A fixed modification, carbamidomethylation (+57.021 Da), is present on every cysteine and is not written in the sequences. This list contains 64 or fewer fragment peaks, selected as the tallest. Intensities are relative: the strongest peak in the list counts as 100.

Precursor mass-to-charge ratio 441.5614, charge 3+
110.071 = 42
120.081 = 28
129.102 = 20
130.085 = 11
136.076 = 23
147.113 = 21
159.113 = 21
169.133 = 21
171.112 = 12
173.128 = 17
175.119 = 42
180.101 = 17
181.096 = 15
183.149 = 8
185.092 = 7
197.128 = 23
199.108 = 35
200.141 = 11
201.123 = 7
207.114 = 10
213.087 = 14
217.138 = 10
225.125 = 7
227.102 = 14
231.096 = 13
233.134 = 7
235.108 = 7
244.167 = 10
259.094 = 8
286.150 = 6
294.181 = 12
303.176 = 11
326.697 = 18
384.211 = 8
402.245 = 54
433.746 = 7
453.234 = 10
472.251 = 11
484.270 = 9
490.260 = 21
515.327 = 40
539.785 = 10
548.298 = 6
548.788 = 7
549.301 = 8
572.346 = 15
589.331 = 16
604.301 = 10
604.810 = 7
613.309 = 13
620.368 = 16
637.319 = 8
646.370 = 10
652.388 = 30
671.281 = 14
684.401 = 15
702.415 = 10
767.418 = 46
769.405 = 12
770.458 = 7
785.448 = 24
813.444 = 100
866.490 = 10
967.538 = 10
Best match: PEETVDHIVQR - 0.99
PTMs: none; Precursor mass error: -0.2 ppm; Bonds covered: 10 of 10; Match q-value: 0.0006; Protein match: Sulfotransferase 1A1 (SULT1A1, P50227); Protein's organism: Bos taurus; Peptide ends: one end was not made by the enzyme; Order not fixed by the main ion series: none
Peak assignments: 402.25 (y3), 767.42 (y6), 175.12 (y1), 110.07 (Imm-H), 515.33 (y4), 199.11 (a2), 652.39 (y5), 326.70 (y5^2), 173.13 (TV-28 internal), 671.28 (b6), 227.10 (b2), 213.09 (ET-18 internal), 231.10 (ET internal), 613.31 (y10^2), 303.18 (y2), 539.79 (y9-18^2), 866.49 (y7), 604.30 (y10-18^2), 967.54 (y8), 484.27 (y8^2), 259.09 (EE internal), 384.21 (y6^2), 201.12 (TV internal), 433.75 (y7^2), 548.79 (y9^2), 286.15 (y2-17)

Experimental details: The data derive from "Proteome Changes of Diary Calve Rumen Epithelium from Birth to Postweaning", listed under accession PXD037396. Sample organism: Bos taurus. Sample conditions: strain: Holstein; material: rumen epithelium. Protein cleavage by trypsin. Note that the data were acquired on Q Exactive HF with HCD fragmentation.